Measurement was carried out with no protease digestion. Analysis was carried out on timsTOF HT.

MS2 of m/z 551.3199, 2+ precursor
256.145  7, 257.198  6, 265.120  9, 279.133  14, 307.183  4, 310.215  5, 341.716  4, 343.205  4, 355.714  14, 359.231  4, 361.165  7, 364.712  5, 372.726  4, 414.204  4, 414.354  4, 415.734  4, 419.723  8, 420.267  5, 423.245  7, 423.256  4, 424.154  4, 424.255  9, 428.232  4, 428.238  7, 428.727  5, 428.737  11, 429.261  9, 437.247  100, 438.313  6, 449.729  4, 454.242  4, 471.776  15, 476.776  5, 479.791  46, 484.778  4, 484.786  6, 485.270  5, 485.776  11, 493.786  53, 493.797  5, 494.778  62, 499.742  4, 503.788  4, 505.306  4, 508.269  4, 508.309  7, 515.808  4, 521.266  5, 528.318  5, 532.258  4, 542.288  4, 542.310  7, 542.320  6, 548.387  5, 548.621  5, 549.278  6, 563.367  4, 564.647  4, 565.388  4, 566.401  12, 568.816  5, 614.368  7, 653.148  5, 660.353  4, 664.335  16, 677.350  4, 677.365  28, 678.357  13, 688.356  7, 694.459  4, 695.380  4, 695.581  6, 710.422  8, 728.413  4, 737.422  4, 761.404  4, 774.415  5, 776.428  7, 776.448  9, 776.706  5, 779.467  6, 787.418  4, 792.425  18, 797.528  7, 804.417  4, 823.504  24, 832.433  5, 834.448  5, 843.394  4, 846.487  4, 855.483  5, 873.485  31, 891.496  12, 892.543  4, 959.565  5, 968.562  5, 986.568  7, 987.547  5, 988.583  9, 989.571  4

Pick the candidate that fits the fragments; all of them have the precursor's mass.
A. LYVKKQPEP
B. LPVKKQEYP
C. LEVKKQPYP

B
Match counts for b and y ions: 4 for A, 12 for B and 5 for C.

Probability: 99%
Explained peaks:
y2 +YP	279.13
y5 +KQE	664.34
y6 +K	792.43
y7 +V	891.50
y8²⁺ +P	494.78
b3 +LPV	310.22
b4 +K	438.31
b5 +K	566.40
b6 +Q	694.46
b7 +E	823.50
b8 +Y	986.57
b8²⁺	493.79
y6-H2O	774.42
y7-H2O	873.49
y7-H2O²⁺	437.25
y8-H2O²⁺	485.78
b5-H2O	548.39
b8-H2O	968.56
b8-H2O²⁺	484.78
b8-NH3²⁺	485.27
precursor-H2O²⁺	542.31
int. KK	257.20
int. PVKKQE	710.42